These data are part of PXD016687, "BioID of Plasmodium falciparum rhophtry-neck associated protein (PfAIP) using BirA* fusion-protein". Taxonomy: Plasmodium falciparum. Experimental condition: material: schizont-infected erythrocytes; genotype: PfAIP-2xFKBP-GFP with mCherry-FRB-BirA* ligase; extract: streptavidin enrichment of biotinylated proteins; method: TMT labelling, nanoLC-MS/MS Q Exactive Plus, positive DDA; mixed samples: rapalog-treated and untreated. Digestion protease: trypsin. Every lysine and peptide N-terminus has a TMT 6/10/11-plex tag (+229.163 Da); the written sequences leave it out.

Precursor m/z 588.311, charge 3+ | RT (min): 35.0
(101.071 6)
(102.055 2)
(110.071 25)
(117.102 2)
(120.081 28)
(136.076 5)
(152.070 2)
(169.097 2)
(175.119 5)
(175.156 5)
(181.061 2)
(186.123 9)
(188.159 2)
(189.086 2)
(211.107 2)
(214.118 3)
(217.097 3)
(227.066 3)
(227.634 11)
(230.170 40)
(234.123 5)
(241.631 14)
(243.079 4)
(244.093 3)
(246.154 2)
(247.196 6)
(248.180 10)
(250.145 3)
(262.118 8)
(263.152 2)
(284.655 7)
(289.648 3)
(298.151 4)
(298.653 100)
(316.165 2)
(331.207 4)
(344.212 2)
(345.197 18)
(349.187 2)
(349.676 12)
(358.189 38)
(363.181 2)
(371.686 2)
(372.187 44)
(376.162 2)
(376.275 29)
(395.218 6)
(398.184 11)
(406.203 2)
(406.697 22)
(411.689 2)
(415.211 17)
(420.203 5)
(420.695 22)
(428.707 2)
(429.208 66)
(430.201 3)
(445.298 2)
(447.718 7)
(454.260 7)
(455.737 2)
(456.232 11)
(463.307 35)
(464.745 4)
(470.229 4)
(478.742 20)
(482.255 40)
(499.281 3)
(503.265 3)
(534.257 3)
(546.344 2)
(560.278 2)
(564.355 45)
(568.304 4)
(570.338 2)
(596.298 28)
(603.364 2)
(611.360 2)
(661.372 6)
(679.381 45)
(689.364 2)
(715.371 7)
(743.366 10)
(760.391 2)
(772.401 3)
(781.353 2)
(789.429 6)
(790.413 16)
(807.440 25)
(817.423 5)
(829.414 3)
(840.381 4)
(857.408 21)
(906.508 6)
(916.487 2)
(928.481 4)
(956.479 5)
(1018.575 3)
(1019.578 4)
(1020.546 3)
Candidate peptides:
1) DHNFNVQDTSK 0.99
Share of listed intensity explained: 75%; Backbone bonds with an ion: 10 of 10; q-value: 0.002; Protein: AP-3 complex subunit beta, putative (PF3D7_0613500, C6KSX7); Stretches of unproven order: none
Interpreted peaks:
| m/z | ion |
|---|---|
| 101.07 | Q immonium |
| 110.07 | H immonium |
| 120.08 | F immonium |
| 186.12 | internal NV-CO |
| 189.09 | internal TS |
| 214.12 | internal NV |
| 230.17 | cleaved tag |
| 234.12 | internal NF-CO |
| 241.63 | b2^2 |
| 244.09 | internal QD |
| 262.12 | internal NF |
| 289.65 | b3-H2O^2 |
| 298.65 | b3^2 |
| 345.20 | b1 |
| 363.18 | b4-H2O^2 |
| 372.19 | b4^2 |
| 376.16 | internal NFN |
| 376.28 | y1 |
| 395.22 | y5-H2O^2 |
| 420.20 | b5-H2O^2 |
| 420.70 | b5-NH3^2 |
| 429.21 | b5^2 |
| 445.30 | y2-H2O |
| 454.26 | a2 |
| 463.31 | y2 |
| 470.23 | b6-NH3^2 |
| 478.74 | b6^2 |
| 482.26 | b2 |
| 534.26 | b7-NH3^2 |
| 546.34 | y3-H2O |
| 564.36 | y3 |
| 568.30 | a3 |
| 596.30 | b3 |
| 661.37 | y4-H2O |
| 679.38 | y4 |
| 715.37 | a4 |
| 743.37 | b4 |
| 789.43 | y5-H2O |
| 790.41 | y5-NH3 |
| 807.44 | y5 |
| 829.41 | a5 |
| 840.38 | b5-NH3 |
| 857.41 | b5 |
| 906.51 | y6 |
| 928.48 | a6 |
| 956.48 | b6 |
| 1020.55 | y7 |